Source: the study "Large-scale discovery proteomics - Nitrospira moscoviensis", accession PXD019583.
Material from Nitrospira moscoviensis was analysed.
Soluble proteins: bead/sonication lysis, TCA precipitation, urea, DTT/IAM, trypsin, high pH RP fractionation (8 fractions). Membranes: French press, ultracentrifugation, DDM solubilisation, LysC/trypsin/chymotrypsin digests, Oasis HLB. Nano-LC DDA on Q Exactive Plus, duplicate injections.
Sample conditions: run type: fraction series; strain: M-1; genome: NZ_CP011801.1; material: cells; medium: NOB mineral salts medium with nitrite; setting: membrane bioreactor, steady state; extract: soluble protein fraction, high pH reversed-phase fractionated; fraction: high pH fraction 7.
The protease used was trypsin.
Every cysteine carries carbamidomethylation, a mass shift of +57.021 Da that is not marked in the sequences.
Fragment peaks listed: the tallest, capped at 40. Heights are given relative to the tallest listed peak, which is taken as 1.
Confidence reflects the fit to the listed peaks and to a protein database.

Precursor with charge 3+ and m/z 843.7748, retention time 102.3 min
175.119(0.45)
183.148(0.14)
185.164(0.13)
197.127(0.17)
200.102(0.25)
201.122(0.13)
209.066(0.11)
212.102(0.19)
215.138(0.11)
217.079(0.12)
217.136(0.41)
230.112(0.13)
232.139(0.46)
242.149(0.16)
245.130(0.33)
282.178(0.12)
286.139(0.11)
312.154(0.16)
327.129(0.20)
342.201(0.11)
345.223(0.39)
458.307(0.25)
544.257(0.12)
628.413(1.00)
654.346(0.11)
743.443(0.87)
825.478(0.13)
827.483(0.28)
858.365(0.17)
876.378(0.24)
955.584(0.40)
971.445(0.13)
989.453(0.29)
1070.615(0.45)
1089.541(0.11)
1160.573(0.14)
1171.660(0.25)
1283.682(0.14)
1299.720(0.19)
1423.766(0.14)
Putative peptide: LMEGASGTEIVAAQTDLVDGLIIGR
Conf.: confident, 99%
Runners-up: none
Modifications: none
Chemical formula: C108H185N29O38S
Error: -5.1 ppm
Explained intensity: 81%
Backbone bonds with an ion: 13 of 24
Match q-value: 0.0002
Protein match: Bifunctional uridylyltransferase/uridylyl-removing enzyme (glnD, A0A0K2GAR8)
Neutral mass: 2528.303 Da
Stretches of unproven order: L1-M2, E3-E9, V11-A13, L17-V18, G20-L21
What each peak is:
m/z 628.413: y(6)
m/z 743.443: y(7)
m/z 232.139: y(2)
m/z 1070.615: y(10)
m/z 175.119: y(1)
m/z 217.136: a(2)
m/z 955.584: y(9)
m/z 345.223: y(3)
m/z 245.130: b(2)
m/z 989.453: b(10)
m/z 827.483: y(16)^2
m/z 1171.660: y(11)
m/z 458.307: y(4)
m/z 200.102: int. AQ
m/z 876.378: b(9)
m/z 212.102: int. QT-H2O
m/z 1299.720: y(12)
m/z 858.365: b(9)-H2O
m/z 242.149: int. VAA
m/z 1423.766: y(14)-H2O
m/z 825.478: y(8)-NH3
m/z 230.112: int. QT
m/z 971.445: b(10)-H2O
m/z 217.079: int. TD
m/z 342.201: int. EIV
m/z 286.139: int. DGL